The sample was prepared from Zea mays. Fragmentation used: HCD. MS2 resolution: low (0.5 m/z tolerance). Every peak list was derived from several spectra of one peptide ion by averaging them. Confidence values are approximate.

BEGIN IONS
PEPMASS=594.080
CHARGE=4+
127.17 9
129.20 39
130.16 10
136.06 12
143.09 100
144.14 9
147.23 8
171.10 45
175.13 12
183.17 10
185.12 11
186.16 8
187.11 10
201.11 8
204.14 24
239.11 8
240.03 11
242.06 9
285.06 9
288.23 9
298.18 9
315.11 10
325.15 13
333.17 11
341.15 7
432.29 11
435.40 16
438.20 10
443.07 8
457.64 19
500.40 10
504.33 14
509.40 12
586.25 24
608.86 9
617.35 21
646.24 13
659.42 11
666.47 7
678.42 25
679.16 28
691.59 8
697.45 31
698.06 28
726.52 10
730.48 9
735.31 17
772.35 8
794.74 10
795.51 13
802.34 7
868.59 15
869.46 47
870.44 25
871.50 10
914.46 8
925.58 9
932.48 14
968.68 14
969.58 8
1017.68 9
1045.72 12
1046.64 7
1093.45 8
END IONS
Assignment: AVLGPSLFHYYQKPLNIVEGK
ID confidence: near certain
Molecular formula: C113H173N27O29
Bond coverage: 13 of 20
Order not fixed by the main ion series: A1-V2, S6-L7, F8-H9, Y10-K13, N16-I17
Annotated peaks: 147.23 = y1 +K, 204.14 = y2 +G, 333.17 = y3 +E, 432.29 = y4 +V, 659.42 = y6 +NI, 772.35 = y7 +L, 869.46 = y8 +P, 435.40 = y8^2+, 726.52 = y12^2+, 868.59 = y14^2+ +FH, 968.68 = y16^2+ +SL, 646.24 = y16^3+, 1045.72 = y18^2+ +GP, 697.45 = y18^3+, 735.31 = y19^3+ +L, 171.10 = b2 +AV, 341.15 = b4 +LG, 438.20 = b5 +P, 129.20 = y1-H2O, 187.11 = y2-NH3, 315.11 = y3-H2O, 143.09 = a2, 136.06 = imm. Y, 870.44 = y8 M+1